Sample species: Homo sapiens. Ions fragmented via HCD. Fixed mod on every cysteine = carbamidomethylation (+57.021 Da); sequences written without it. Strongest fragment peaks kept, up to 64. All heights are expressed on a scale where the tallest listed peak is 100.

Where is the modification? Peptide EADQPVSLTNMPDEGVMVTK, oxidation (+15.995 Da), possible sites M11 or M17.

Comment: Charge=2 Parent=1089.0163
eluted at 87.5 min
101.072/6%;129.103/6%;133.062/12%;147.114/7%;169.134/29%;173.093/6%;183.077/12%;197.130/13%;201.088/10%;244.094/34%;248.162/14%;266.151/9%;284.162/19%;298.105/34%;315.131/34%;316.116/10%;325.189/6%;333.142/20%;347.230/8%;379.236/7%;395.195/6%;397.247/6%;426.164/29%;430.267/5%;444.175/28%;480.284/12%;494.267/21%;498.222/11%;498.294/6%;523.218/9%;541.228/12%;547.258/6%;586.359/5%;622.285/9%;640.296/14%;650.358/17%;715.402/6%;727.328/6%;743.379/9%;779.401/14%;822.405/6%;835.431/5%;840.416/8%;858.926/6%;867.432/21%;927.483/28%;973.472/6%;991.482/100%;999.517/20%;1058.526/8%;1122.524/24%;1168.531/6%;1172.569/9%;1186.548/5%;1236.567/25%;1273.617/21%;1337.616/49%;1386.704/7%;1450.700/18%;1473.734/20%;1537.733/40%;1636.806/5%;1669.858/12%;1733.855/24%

The location is M17: EADQPVSLTNMPDEGVM(ox)VTK. Looking at y4+ at 494.267, y6+ at 650.358 and y9+ at 991.482, the match is with M17, not with M11.

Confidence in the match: 0.99
Explained peaks: 991.482: y9+ | 1337.616: y12+ | 1537.733: y14+ | 244.094: int(DQ) | 298.105: b3-H2O+ | 315.131: int(ADQ) | 169.134: int(PV-CO) | 426.164: b4-H2O+ | 444.175: b4+ | 927.483: y9-CH4SO+ | 1236.567: y11+ | 1122.524: y10+ | 1733.855: y16+ | 494.267: y4+ | 1273.617: y12-CH4SO+ | 867.432: y16++ | 1473.734: y14-CH4SO+ | 284.162: int(PVS) | 1450.700: y13+ | 650.358: y6+ | 640.296: b6+ | 779.401: y7+ | 248.162: y2+ | 197.130: int(PV) | 183.077: b2-H2O+ | 541.228: b5+ | 1669.858: y16-CH4SO+ | 498.222: int(PDEGV) | 316.116: b3+ | 201.088: b2+ | 622.285: b6-H2O+ | 266.151: int(PVS-H2O) | 523.218: b5-H2O+ | 1172.569: y11-CH4SO+ | 1058.526: y10-CH4SO+ | 840.416: b8+ | 347.230: y3+ | 1386.704: y13-CH4SO+ | 147.114: y1+ | 822.405: b8-H2O+ | 498.294: int(PVSLT) | 129.103: y1-H2O+ | 173.093: a2+ | 397.247: int(PVSL) | 715.402: y7-CH4SO+ | 973.472: y9-H2O+ | 727.328: b7+ | 101.072: imm. Q | 325.189: int(QPV) | 1168.531: b11-H2O+ | 430.267: y4-CH4SO+ | 586.359: y6-CH4SO+ | 1186.548: b11+ | 1636.806: y15+ | 835.431: y16-CH4SO++